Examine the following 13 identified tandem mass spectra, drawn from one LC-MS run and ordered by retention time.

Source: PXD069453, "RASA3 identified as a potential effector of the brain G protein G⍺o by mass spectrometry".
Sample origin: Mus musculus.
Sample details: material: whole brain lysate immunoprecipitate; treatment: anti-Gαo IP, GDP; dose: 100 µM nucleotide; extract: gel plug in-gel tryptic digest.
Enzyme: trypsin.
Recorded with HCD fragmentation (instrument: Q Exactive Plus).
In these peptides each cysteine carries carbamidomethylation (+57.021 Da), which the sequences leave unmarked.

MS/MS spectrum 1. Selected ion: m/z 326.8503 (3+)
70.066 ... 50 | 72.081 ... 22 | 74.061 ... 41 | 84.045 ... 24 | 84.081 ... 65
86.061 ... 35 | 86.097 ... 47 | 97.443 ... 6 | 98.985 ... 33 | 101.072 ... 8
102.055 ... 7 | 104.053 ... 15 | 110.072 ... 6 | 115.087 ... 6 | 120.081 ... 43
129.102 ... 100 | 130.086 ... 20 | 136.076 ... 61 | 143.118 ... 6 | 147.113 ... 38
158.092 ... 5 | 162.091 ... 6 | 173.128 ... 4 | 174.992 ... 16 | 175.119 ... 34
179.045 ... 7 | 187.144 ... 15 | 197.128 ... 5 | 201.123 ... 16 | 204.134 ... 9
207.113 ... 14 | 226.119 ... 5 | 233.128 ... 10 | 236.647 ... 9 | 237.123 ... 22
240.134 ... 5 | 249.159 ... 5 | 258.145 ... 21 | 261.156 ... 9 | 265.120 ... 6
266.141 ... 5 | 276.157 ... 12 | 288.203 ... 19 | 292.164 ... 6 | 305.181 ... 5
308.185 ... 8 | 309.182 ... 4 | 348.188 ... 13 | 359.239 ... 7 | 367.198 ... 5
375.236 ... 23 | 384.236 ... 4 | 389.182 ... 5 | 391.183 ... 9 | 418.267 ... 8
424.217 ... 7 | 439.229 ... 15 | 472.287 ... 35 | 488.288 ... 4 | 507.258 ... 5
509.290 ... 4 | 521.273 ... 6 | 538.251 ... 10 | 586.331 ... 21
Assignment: TYKNPSLR
Confidence: 99%
Assigned peaks:
| m/z | ion |
|---|---|
| 70.07 | immonium P |
| 74.06 | a1 |
| 84.08 | immonium K-NH3 |
| 86.10 | immonium L/I |
| 136.08 | immonium Y |
| 158.09 | y1-NH3 |
| 175.12 | y1 |
| 236.65 | y4(2+) |
| 237.12 | a2 |
| 265.12 | b2 |
| 288.20 | y2 |
| 375.24 | y3 |
| 472.29 | y4 |
| 507.26 | b4 |
| 586.33 | y5 |

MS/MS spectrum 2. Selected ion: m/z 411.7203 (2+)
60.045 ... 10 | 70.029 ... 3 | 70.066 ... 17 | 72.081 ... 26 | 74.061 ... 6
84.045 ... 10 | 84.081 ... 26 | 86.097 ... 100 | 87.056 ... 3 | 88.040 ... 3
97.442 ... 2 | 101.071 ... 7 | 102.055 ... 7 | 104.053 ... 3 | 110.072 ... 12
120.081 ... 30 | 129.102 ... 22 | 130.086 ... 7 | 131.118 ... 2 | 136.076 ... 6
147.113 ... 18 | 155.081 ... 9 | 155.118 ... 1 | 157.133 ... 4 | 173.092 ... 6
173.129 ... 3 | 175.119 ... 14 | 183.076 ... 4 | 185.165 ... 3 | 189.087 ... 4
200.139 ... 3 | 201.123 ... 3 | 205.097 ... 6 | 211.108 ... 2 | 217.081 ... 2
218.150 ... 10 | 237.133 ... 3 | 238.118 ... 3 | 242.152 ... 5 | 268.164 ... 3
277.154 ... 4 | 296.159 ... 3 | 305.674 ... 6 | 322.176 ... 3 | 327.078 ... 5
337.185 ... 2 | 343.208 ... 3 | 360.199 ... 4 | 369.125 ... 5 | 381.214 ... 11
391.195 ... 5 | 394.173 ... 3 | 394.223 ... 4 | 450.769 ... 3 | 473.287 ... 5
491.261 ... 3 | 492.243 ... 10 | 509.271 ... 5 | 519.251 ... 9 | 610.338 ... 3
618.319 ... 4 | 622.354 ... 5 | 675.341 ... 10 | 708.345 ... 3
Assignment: EALQYAK
Confidence: 99%
Assigned peaks:
| m/z | ion |
|---|---|
| 84.05 | immonium E-H2O |
| 84.08 | immonium K-NH3 |
| 86.10 | immonium L/I |
| 101.07 | immonium Q |
| 102.06 | a1 |
| 129.10 | y1-H2O |
| 130.09 | y1-NH3 |
| 136.08 | immonium Y |
| 147.11 | y1 |
| 173.09 | a2 |
| 183.08 | b2-H2O |
| 200.14 | y2-H2O |
| 201.12 | y2-NH3 |
| 218.15 | y2 |
| 296.16 | b3-H2O |
| 381.21 | y3 |
| 491.26 | y4-H2O |
| 492.24 | y4-NH3 |
| 509.27 | y4 |
| 622.35 | y5 |

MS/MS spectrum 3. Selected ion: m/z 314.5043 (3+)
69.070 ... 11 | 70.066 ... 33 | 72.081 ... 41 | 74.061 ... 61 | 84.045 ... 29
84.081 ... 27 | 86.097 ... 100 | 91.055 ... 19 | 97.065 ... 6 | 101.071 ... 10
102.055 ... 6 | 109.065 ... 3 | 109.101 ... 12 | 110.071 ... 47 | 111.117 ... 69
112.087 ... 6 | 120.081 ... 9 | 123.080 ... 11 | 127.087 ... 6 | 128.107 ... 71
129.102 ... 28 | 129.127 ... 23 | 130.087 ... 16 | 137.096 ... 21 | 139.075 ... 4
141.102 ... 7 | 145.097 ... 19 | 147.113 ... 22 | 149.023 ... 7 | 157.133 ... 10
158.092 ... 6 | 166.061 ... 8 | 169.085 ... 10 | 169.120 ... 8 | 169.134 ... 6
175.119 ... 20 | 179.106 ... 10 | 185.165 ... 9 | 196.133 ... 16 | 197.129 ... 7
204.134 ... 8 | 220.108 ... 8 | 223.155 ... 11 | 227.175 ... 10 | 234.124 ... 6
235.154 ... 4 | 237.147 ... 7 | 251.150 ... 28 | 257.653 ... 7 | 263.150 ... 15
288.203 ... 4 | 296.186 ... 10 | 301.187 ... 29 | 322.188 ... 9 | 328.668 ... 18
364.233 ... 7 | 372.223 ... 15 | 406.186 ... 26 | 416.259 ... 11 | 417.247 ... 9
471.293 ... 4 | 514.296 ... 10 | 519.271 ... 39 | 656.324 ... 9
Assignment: TALHLACR
Confidence: 95%
Assigned peaks:
| m/z | ion |
|---|---|
| 74.06 | a1 |
| 86.10 | immonium L/I |
| 110.07 | immonium H |
| 112.09 | immonium R-NH3 |
| 145.10 | a2 |
| 158.09 | y1-NH3 |
| 175.12 | y1 |
| 322.19 | int(ALH) |
| 328.67 | y5(2+) |
| 364.23 | int(LHL) |
| 406.19 | y3 |
| 519.27 | y4 |
| 656.32 | y5 |

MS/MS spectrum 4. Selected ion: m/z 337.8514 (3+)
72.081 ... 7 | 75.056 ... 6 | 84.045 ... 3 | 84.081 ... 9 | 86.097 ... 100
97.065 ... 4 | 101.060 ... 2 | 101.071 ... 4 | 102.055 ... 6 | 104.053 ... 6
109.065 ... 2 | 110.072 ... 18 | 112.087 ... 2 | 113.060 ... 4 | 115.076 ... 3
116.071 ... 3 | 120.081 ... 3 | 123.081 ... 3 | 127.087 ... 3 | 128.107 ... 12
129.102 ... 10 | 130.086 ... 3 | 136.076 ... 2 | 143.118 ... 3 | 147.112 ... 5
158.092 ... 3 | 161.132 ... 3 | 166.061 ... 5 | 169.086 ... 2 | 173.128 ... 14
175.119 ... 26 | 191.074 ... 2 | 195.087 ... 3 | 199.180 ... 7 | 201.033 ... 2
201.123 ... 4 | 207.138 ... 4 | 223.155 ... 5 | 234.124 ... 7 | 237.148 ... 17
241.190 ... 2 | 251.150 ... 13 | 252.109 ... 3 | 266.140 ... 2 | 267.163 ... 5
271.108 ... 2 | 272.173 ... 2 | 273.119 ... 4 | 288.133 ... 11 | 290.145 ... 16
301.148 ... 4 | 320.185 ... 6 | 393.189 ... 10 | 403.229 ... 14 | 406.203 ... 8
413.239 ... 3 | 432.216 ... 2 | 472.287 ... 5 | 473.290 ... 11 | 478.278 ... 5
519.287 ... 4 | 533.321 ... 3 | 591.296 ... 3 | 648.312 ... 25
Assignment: ILHGGMIDR
Confidence: 99%
Assigned peaks:
| m/z | ion |
|---|---|
| 86.10 | immonium L/I |
| 104.05 | immonium M |
| 110.07 | immonium H |
| 112.09 | immonium R-NH3 |
| 158.09 | y1-NH3 |
| 175.12 | y1 |
| 195.09 | int(HG) |
| 199.18 | a2 |
| 223.16 | int(LH-CO) |
| 251.15 | int(LH) |
| 252.11 | int(HGG) |
| 273.12 | y2-NH3 |
| 290.15 | y2 |
| 393.19 | y7(2+) |
| 403.23 | y3 |
| 478.28 | b5 |
| 591.30 | y5 |
| 648.31 | y6 |

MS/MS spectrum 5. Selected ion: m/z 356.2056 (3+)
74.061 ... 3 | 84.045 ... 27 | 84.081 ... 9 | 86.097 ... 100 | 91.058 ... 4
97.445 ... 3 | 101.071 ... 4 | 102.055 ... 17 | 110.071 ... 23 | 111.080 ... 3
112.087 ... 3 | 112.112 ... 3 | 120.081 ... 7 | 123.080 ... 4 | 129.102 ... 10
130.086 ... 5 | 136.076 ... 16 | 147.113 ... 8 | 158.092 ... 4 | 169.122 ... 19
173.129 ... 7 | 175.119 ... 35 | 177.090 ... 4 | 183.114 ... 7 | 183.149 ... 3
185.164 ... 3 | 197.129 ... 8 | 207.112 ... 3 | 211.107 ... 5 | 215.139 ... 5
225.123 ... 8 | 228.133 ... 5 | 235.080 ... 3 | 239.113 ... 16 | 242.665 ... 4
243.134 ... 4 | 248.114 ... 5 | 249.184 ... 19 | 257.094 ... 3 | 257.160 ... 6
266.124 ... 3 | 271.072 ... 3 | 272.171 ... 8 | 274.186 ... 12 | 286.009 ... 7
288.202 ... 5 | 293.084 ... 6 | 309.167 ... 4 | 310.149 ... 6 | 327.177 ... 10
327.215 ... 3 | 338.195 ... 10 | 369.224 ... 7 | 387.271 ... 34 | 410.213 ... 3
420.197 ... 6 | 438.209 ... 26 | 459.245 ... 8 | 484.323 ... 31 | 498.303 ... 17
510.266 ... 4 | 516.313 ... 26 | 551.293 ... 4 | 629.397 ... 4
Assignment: HTAQIEIVR
Confidence: 99%
Assigned peaks:
| m/z | ion |
|---|---|
| 74.06 | immonium T |
| 84.05 | immonium E-H2O |
| 86.10 | immonium L/I |
| 101.07 | immonium Q |
| 102.06 | immonium E |
| 110.07 | immonium H |
| 112.09 | immonium R-NH3 |
| 158.09 | y1-NH3 |
| 175.12 | y1 |
| 215.14 | int(IE-CO) |
| 225.12 | int(IE-H2O) |
| 239.11 | b2 |
| 243.13 | int(IE) |
| 257.16 | y2-NH3 |
| 274.19 | y2 |
| 310.15 | b3 |
| 387.27 | y3 |
| 410.21 | a4 |
| 420.20 | b4-H2O |
| 438.21 | b4 |
| 498.30 | y4-H2O |
| 516.31 | y4 |
| 551.29 | b5 |
| 629.40 | y5 |

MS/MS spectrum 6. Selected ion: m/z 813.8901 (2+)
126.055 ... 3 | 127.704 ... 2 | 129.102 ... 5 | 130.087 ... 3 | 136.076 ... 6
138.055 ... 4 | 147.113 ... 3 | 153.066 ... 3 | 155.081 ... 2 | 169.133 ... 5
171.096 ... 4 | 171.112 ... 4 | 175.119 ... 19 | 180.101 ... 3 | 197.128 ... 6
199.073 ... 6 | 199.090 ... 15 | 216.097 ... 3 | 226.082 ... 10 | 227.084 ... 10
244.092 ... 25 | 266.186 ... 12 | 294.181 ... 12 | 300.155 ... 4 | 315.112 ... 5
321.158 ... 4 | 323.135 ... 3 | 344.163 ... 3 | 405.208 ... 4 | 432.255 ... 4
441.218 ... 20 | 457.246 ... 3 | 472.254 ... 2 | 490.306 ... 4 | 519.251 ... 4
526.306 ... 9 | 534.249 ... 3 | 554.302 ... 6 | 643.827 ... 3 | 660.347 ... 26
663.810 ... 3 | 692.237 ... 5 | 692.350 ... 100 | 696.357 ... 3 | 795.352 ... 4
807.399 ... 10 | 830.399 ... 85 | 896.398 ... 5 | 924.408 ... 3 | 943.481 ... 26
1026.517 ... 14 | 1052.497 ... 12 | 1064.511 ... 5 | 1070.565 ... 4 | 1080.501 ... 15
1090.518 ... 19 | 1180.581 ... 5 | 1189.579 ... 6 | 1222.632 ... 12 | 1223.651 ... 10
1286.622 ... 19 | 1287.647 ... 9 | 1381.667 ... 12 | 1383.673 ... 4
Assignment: ENPPVM(ox)LPAQETER
Confidence: 99%
Assigned peaks:
| m/z | ion |
|---|---|
| 169.13 | int(PV-CO) |
| 175.12 | y1 |
| 197.13 | int(PV) |
| 216.10 | a2 |
| 226.08 | b2-H2O |
| 244.09 | b2 |
| 294.18 | int(PPV) |
| 323.14 | b3-H2O |
| 344.16 | int(PVM(ox)) |
| 405.21 | y3 |
| 441.22 | int(PPVM(ox)) |
| 457.25 | int(PVM(ox)L) |
| 519.25 | b5-H2O |
| 534.25 | y4 |
| 554.30 | int(PPVM(ox)L) |
| 643.83 | y11(2+) |
| 660.35 | y12-CH4SO(2+) |
| 692.35 | y12(2+) |
| 830.40 | y7 |
| 943.48 | y8 |
| 1026.52 | y9-CH4SO |
| 1090.52 | y9 |
| 1189.58 | y10 |
| 1222.63 | y11-CH4SO |
| 1286.62 | y11 |
| 1383.67 | y12 |

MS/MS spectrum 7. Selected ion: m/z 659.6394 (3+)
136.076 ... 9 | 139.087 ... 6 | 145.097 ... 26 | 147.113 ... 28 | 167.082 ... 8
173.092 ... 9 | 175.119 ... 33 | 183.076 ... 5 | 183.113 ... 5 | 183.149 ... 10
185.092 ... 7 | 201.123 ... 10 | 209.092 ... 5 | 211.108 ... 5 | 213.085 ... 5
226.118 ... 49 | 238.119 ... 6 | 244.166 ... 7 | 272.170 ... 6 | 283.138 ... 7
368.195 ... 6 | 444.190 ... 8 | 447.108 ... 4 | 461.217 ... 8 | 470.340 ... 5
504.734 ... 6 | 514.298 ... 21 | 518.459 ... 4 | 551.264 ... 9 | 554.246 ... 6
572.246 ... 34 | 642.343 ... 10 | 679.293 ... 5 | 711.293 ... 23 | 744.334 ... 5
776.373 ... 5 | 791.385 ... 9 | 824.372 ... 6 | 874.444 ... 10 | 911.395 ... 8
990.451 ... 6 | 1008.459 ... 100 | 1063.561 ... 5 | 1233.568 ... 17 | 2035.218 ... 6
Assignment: TAPSAGMQPQPSLCSSAMR
Confidence: 90%
Assigned peaks:
| m/z | ion |
|---|---|
| 145.10 | a2 |
| 167.08 | int(PS-H2O) |
| 173.09 | b2 |
| 175.12 | y1 |
| 183.11 | int(SL-H2O) |
| 185.09 | int(PS) |
| 201.12 | int(SL) |
| 226.12 | int(QP) |
| 444.19 | int(PSAGM) |
| 504.73 | y9(2+) |
| 551.26 | y5 |
| 572.25 | int(PSAGMQ) |
| 711.29 | y6 |
| 744.33 | b8 |
| 824.37 | y7 |
| 990.45 | y9-H2O |
| 1008.46 | y9 |
| 1233.57 | y11 |

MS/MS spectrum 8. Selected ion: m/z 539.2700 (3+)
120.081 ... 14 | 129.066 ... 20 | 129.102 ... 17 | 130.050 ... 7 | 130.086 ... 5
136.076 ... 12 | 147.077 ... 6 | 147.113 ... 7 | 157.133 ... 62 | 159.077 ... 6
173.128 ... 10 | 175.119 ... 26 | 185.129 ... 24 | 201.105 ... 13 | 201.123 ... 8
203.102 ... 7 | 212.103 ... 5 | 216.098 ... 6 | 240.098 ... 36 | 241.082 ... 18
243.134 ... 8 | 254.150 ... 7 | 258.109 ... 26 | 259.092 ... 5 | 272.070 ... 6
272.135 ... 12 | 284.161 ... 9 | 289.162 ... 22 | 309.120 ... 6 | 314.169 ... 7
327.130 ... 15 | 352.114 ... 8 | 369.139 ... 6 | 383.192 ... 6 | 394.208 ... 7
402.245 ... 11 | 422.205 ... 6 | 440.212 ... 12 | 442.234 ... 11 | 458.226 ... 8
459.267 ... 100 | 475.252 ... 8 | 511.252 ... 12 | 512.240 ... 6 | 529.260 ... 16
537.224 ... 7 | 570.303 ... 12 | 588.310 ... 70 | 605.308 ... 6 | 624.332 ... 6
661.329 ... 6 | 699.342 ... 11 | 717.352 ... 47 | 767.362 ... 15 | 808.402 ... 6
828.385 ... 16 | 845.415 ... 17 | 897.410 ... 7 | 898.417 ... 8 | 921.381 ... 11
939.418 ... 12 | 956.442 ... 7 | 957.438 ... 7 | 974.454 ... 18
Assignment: AIEQSIEQEEGLNR
Confidence: 99%
Assigned peaks:
| m/z | ion |
|---|---|
| 157.13 | a2 |
| 173.13 | int(SI-CO) |
| 175.12 | y1 |
| 185.13 | b2 |
| 201.12 | int(SI) |
| 216.10 | int(QS) |
| 240.10 | int(EQ-H2O) |
| 241.08 | int(EE-H2O) |
| 243.13 | int(IE) |
| 258.11 | int(EQ) |
| 259.09 | int(EE) |
| 272.14 | y2-NH3 |
| 289.16 | y2 |
| 314.17 | b3 |
| 402.25 | y3 |
| 442.23 | b4 |
| 458.23 | int(IEQS) |
| 459.27 | y4 |
| 511.25 | b5-H2O |
| 512.24 | b5-NH3 |
| 529.26 | b5 |
| 570.30 | y5-H2O |
| 588.31 | y5 |
| 624.33 | b6-H2O |
| 699.34 | y6-H2O |
| 717.35 | y6 |
| 808.40 | precursor(2+) |
| 828.39 | y7-NH3 |
| 845.42 | y7 |
| 956.44 | y8-H2O |
| 957.44 | y8-H2O+i |
| 974.45 | y8 |

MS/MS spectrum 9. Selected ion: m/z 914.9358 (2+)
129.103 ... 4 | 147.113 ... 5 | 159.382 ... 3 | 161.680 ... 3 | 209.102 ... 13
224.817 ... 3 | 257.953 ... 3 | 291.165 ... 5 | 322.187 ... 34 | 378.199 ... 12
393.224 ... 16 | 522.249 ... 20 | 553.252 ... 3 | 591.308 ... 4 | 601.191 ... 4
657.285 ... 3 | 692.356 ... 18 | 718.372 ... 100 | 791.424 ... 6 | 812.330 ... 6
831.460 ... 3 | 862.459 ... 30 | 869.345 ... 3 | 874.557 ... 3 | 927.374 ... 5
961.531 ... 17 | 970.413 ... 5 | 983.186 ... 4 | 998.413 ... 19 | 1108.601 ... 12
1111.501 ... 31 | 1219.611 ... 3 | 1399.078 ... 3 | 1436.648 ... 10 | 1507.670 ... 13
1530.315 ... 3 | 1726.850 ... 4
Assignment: LAHACGSDWIPVGSSGSK
Confidence: 99%
Assigned peaks:
| m/z | ion |
|---|---|
| 129.10 | y1-H2O |
| 147.11 | y1 |
| 209.10 | int(AH) |
| 291.17 | y3 |
| 322.19 | b3 |
| 378.20 | y4 |
| 393.22 | b4 |
| 522.25 | y6 |
| 553.25 | b5 |
| 718.37 | y8 |
| 812.33 | b8 |
| 831.46 | y9 |
| 970.41 | a9 |
| 998.41 | b9 |
| 1111.50 | b10 |
| 1219.61 | y12 |
| 1436.65 | y14 |
| 1507.67 | y15 |

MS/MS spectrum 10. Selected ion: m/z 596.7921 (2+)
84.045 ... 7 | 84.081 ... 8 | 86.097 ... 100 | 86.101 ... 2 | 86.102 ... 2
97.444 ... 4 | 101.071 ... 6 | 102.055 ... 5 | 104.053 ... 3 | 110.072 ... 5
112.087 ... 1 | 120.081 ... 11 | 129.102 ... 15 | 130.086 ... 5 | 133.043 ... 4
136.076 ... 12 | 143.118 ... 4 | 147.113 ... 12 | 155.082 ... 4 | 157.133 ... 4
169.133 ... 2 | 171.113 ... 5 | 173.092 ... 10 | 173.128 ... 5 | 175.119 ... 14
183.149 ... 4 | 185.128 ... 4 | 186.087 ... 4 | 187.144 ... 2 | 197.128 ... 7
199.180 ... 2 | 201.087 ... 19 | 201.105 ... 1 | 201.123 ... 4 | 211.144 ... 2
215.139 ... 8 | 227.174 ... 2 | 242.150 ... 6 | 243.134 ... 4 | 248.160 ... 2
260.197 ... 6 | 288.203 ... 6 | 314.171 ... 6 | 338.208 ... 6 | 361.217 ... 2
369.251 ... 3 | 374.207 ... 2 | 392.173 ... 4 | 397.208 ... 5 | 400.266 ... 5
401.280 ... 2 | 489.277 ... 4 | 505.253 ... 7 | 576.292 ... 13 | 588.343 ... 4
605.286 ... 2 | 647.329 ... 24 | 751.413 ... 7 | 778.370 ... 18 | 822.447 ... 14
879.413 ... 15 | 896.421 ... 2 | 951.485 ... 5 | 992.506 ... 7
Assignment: AELTMAALCGR
Confidence: 99%
Assigned peaks:
| m/z | ion |
|---|---|
| 84.05 | immonium E-H2O |
| 86.10 | immonium L/I |
| 102.06 | immonium E |
| 104.05 | immonium M |
| 112.09 | immonium R-NH3 |
| 133.04 | immonium C(cam) |
| 157.13 | int(AL-CO) |
| 173.09 | a2 |
| 175.12 | y1 |
| 185.13 | int(AL) |
| 187.14 | int(LT-CO) |
| 197.13 | int(LT-H2O) |
| 201.09 | b2 |
| 215.14 | int(LT) |
| 243.13 | int(EL) |
| 314.17 | b3 |
| 392.17 | y3 |
| 397.21 | b4-H2O |
| 505.25 | y4 |
| 576.29 | y5 |
| 647.33 | y6 |
| 778.37 | y7 |
| 879.41 | y8 |
| 992.51 | y9 |

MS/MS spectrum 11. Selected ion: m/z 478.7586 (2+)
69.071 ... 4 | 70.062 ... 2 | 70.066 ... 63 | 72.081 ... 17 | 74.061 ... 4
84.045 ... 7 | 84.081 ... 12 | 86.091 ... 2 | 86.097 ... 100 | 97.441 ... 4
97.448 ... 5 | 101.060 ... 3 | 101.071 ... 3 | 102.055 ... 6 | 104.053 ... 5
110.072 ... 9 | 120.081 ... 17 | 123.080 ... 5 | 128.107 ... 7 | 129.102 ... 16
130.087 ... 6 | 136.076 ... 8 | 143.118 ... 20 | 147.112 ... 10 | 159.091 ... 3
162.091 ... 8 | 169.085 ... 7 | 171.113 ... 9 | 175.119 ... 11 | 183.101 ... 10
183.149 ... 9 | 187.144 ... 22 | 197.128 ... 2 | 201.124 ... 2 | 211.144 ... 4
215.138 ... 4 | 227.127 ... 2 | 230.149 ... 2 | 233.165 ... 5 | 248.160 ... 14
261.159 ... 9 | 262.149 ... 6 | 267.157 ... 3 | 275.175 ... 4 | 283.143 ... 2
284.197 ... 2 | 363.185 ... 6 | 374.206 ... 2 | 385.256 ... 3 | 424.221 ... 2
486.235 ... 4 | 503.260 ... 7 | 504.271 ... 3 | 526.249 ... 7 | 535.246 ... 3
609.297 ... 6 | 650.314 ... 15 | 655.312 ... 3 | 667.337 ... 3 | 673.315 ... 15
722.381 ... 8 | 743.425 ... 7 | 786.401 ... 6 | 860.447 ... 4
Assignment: GLIFYDTK
Confidence: 99%
Assigned peaks:
| m/z | ion |
|---|---|
| 74.06 | immonium T |
| 84.08 | immonium K-NH3 |
| 86.10 | immonium L/I |
| 120.08 | immonium F |
| 129.10 | y1-H2O |
| 130.09 | y1-NH3 |
| 136.08 | immonium Y |
| 143.12 | a2 |
| 147.11 | y1 |
| 171.11 | b2 |
| 230.15 | y2-H2O |
| 248.16 | y2 |
| 284.20 | b3 |
| 363.19 | y3 |
| 424.22 | int(IFY) |
| 526.25 | y4 |
| 655.31 | y5-H2O |
| 673.32 | y5 |
| 786.40 | y6 |

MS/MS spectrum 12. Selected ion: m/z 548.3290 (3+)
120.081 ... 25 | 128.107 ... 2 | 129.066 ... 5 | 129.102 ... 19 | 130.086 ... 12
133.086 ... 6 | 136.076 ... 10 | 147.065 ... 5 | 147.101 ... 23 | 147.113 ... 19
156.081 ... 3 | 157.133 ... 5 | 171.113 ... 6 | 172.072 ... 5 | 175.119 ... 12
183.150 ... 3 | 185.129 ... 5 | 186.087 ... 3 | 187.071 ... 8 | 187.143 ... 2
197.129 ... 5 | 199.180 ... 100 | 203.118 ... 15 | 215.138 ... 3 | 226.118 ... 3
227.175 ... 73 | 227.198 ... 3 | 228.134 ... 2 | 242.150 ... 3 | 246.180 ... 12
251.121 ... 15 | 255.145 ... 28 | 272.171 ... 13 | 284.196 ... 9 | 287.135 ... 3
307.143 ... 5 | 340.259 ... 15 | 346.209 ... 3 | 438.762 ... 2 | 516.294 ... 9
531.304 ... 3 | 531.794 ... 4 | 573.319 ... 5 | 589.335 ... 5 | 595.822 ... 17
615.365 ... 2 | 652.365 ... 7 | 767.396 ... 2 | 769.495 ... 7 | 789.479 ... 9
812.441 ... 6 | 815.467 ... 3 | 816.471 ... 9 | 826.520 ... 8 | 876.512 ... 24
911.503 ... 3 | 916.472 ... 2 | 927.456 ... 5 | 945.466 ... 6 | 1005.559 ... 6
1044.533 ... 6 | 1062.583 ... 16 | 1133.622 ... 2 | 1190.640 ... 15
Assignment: LLIIKWCILESVR
Confidence: 90%
Assigned peaks:
| m/z | ion |
|---|---|
| 175.12 | y1 |
| 199.18 | a2 |
| 227.18 | b2 |
| 340.26 | b3 |
| 595.82 | y9(2+) |
| 652.37 | y10(2+) |
| 1044.53 | y8-H2O |
| 1190.64 | y9 |

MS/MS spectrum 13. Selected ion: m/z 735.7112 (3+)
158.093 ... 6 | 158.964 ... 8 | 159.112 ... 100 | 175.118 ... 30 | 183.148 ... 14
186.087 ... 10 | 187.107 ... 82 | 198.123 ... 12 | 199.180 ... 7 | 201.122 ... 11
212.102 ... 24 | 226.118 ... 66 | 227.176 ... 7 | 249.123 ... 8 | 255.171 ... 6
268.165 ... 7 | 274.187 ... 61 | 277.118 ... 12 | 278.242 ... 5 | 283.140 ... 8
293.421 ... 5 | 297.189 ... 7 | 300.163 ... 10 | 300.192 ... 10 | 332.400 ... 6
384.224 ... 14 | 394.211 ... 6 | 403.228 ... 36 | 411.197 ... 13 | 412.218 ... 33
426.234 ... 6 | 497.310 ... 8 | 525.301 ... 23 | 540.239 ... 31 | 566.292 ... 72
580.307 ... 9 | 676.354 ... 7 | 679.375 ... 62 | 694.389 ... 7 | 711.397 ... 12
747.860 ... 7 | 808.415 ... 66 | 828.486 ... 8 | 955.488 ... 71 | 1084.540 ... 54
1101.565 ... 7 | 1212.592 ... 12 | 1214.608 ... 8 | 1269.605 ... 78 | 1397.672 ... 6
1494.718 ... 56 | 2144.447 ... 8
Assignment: SVLSGGPLPQGQEFELYEVR
Confidence: 99%
Assigned peaks:
| m/z | ion |
|---|---|
| 158.09 | y1-NH3 |
| 159.11 | a2 |
| 175.12 | y1 |
| 186.09 | int(QG) |
| 187.11 | b2 |
| 198.12 | int(PQ-CO) |
| 201.12 | int(LS) |
| 212.10 | int(GGP) |
| 226.12 | int(PQ) |
| 249.12 | int(EF-CO) |
| 268.17 | int(GPL) |
| 274.19 | y2 |
| 277.12 | int(EF) |
| 283.14 | int(PQG) |
| 300.19 | b3 |
| 403.23 | y3 |
| 411.20 | int(PQGQ) |
| 426.23 | b5-H2O |
| 540.24 | int(PQGQE) |
| 566.29 | y4 |
| 580.31 | b7-H2O |
| 679.38 | y5 |
| 711.40 | b8 |
| 747.86 | y12(2+) |
| 808.42 | y6 |
| 955.49 | y7 |
| 1084.54 | y8 |
| 1212.59 | y9 |
| 1269.61 | y10 |
| 1397.67 | y11 |
| 1494.72 | y12 |